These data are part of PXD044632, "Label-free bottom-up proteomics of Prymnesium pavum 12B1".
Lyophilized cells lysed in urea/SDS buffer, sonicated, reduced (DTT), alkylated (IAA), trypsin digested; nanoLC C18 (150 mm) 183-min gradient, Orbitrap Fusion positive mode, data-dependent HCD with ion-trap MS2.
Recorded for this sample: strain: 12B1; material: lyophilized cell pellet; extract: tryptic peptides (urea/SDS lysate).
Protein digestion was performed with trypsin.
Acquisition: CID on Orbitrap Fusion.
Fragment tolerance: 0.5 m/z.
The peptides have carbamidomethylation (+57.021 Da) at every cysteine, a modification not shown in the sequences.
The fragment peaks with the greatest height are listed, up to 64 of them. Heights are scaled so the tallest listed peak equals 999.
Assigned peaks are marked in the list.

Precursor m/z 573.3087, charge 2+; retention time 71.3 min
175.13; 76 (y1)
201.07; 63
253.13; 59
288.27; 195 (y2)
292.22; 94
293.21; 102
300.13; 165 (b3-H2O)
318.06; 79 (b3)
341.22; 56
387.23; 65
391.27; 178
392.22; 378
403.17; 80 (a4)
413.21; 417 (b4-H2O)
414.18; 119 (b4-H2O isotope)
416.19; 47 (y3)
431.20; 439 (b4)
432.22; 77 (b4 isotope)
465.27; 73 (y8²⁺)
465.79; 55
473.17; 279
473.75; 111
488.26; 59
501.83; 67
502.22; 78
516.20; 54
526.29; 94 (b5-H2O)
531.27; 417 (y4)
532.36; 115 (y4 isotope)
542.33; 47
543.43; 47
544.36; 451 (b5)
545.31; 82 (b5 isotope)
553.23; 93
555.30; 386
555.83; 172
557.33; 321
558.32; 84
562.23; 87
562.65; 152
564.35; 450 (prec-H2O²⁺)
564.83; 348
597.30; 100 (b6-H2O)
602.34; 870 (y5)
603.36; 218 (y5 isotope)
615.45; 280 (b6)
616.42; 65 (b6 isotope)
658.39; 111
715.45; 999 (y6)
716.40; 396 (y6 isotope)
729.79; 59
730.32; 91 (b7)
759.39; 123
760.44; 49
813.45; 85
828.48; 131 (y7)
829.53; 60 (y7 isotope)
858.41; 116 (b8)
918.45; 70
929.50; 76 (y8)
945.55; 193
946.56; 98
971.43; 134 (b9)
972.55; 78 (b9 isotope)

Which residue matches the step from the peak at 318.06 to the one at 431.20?
The gap is 113.14, which matches leucine or isoleucine (L/I), residue mass 113.08.

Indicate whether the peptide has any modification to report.
No modifications to list.

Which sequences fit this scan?
DTTILADQLR
Assignment confidence: near certain

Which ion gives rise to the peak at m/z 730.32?
Assignment for m/z 730.32: b7, i.e. the first 7 residues (DTTILAD), charge 1+.

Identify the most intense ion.
At m/z 715.45 the ion is y6, which denotes the last 6 residues (LADQLR), charge 1+.

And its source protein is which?
Uncharacterized protein (AB1Y20_007492, A0AB34IVK8), residues 457 to 466.